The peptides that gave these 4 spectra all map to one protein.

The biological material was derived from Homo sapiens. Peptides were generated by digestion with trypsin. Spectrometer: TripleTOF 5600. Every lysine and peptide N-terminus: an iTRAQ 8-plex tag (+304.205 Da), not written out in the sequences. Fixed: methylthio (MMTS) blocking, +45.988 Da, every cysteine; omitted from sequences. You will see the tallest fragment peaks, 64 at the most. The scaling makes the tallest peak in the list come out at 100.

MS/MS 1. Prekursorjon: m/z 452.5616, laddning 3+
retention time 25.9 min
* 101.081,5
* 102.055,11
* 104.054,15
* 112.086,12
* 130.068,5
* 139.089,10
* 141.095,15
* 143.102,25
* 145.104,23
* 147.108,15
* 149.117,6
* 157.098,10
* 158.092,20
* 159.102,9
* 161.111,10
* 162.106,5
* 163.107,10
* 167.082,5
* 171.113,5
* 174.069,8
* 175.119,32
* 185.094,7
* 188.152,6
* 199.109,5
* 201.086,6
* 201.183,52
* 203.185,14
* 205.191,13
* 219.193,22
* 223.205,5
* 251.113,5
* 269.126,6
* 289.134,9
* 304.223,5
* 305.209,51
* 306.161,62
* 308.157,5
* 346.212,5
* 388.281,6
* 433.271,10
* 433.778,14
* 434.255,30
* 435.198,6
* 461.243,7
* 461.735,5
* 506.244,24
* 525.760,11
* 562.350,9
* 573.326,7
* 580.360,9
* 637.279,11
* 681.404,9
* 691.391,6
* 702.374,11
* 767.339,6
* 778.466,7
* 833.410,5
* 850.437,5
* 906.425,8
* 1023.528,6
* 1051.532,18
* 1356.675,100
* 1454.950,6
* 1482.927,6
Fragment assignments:
175.119 → y1 +R
306.161 → y2 +M
435.198 → y3 +E
506.244 → y4 +A
637.279 → y5 +M
434.255 → b1 +E
850.437 → b4 +REM
461.243 → b5 2+ +A
525.760 → b6 2+ +E
158.092 → y1-NH3
289.134 → y2-NH3
573.326 → b2-NH3
702.374 → b3-NH3
833.410 → b4-NH3
691.391 → a3
102.055 → Imm-E
104.054 → Imm-M
112.086 → Imm-R-NH3
Candidate: EREMAEMR [secure]

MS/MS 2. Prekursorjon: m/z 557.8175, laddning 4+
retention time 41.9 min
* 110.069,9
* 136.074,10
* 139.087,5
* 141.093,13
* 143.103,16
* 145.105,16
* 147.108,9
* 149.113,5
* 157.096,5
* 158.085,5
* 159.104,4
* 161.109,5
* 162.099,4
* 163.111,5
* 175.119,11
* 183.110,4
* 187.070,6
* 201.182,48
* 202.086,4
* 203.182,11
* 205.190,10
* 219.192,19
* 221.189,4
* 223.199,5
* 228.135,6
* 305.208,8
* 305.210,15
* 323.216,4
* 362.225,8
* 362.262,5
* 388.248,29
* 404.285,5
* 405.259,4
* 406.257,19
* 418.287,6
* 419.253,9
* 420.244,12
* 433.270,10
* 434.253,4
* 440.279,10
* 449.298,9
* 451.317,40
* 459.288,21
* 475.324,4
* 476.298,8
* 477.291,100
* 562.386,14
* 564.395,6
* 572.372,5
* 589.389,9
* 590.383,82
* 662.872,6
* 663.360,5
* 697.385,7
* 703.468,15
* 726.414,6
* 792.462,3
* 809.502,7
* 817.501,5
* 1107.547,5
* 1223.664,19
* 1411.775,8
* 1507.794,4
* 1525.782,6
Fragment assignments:
451.317 → y1 +K
809.502 → y4 +AMR
405.259 → y4 2+
1223.664 → y8
662.872 → y9 2+ +T
1411.775 → y10 +S
1525.782 → y11 +N
406.257 → b1 +T
477.291 → b2 +A
590.383 → b3 +L
703.468 → b4 +I
817.501 → b5 +N
792.462 → y4-NH3
697.385 → y10-H2O 2+
1507.794 → y11-H2O
459.288 → b2-H2O
572.372 → b3-H2O
449.298 → a2
562.386 → a3
187.070 → internal GE
228.135 → internal IN
305.210 → whole tag
Candidate: TALINSTGEEVAMRK [secure]

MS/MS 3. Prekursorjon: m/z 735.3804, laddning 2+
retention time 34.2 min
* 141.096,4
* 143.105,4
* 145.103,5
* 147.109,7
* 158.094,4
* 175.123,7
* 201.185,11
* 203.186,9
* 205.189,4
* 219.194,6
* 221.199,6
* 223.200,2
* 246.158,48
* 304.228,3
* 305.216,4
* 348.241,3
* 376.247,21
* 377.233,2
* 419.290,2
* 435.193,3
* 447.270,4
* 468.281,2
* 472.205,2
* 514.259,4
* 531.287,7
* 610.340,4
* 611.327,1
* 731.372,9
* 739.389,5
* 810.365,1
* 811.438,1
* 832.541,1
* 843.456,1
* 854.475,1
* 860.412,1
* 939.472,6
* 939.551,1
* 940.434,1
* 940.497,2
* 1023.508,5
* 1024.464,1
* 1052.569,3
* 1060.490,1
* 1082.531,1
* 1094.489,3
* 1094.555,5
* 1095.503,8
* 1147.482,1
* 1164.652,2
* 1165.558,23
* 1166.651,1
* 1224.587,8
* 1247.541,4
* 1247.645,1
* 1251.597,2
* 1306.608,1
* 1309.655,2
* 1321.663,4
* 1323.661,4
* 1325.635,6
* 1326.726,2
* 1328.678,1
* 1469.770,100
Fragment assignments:
246.158 → y2 +AR
531.287 → y5 +LGD
731.372 → y7 +AE
860.412 → y8 +E
376.247 → b1 +A
610.340 → b3 +AY
739.389 → b4 +E
939.472 → b6 +AE
1052.569 → b7 +L
1224.587 → b9 +GD
158.094 → y1-NH3
514.259 → y5-NH3
419.290 → a2
Candidate: AAYEAELGDAR [secure]

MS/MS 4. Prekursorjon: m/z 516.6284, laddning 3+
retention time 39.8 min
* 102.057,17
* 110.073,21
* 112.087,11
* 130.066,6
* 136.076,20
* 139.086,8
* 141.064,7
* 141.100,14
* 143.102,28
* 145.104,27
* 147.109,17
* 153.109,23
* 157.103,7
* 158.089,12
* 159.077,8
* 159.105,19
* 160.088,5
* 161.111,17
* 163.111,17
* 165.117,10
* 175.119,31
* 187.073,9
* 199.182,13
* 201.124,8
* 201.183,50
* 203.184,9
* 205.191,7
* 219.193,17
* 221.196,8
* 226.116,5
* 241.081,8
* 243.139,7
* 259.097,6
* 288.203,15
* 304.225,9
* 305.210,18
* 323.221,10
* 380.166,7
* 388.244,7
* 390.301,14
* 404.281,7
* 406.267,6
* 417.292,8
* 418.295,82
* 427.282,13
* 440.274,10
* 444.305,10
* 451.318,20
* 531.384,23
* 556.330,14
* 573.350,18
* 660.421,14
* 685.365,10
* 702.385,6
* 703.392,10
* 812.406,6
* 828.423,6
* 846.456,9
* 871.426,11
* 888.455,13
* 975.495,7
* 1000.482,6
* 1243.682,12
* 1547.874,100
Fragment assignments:
175.119 → y1 +R
288.203 → y2 +L
444.305 → y3 +R
573.350 → y4 +E
702.385 → y5 +E
888.455 → y7 +GE
418.295 → b1 +L
531.384 → b2 +L
660.421 → b3 +E
427.282 → y3-NH3
556.330 → y4-NH3
685.365 → y5-NH3
871.426 → y7-NH3
1000.482 → y8-NH3
390.301 → a1
1547.874 → prec
112.087 → Imm-R-NH3
305.210 → whole tag
Candidate: LLEGEEERLR [secure]

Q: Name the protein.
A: Prelamin-A/C (LMNA, P02545).

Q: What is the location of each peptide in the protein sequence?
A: AAYEAELGDAR (79-89), EREMAEMR (342-349), LLEGEEERLR (379-388), TALINSTGEEVAMRK (528-542).

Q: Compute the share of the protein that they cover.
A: That is 44 of 664 residues, so 7%.